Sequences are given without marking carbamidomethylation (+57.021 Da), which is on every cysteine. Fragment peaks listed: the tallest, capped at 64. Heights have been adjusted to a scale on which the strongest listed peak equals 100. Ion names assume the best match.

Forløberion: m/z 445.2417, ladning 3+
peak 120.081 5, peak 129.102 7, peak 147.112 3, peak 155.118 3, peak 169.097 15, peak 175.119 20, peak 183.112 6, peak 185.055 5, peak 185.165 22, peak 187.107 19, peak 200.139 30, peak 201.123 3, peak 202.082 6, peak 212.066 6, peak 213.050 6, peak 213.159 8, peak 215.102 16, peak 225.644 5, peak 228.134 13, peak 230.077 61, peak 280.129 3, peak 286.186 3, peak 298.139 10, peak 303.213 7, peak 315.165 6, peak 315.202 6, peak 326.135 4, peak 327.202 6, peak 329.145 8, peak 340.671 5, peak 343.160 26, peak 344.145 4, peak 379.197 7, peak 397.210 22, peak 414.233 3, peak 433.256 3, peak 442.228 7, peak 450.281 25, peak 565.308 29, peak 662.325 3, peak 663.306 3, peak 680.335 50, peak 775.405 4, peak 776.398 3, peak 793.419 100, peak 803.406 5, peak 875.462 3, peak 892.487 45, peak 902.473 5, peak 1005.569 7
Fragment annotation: 175.119 = y1, 303.213 = y2, 450.281 = y3, 225.644 = y3^2, 565.308 = y4, 680.335 = y5, 340.671 = y5^2, 793.419 = y6, 397.210 = y6^2, 892.487 = y7, 1005.569 = y8, 215.102 = b2, 329.145 = b3, 442.228 = b4, 286.186 = y2-NH3, 433.256 = y3-NH3, 662.325 = y5-H2O, 663.306 = y5-NH3, 775.405 = y6-H2O, 776.398 = y6-NH3, 875.462 = y7-NH3, 187.107 = a2, 414.233 = a4, 185.165 = LV-CO internal, 200.139 = NL-CO internal, 202.082 = DN-CO internal, 213.159 = LV internal, 228.134 = NL internal, 230.077 = DN internal, 327.202 = NLV internal, 343.160 = DNL internal, 344.145 = LDD internal, 120.081 = immonium F
Call: VDNLVLDDFKR
ID confidence: almost certain, 99%
Molecular formula: C59H96N16O19
Mass error: -0.4 ppm
Matched intensity: 85%
Order not shown by the fragments: V1-D2

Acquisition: The sample is from Homo sapiens. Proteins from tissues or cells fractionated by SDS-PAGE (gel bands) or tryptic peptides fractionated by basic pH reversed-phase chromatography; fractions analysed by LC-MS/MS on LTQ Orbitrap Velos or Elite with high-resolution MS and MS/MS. The protein sample was treated with trypsin for digestion. Fragmentation | HCD.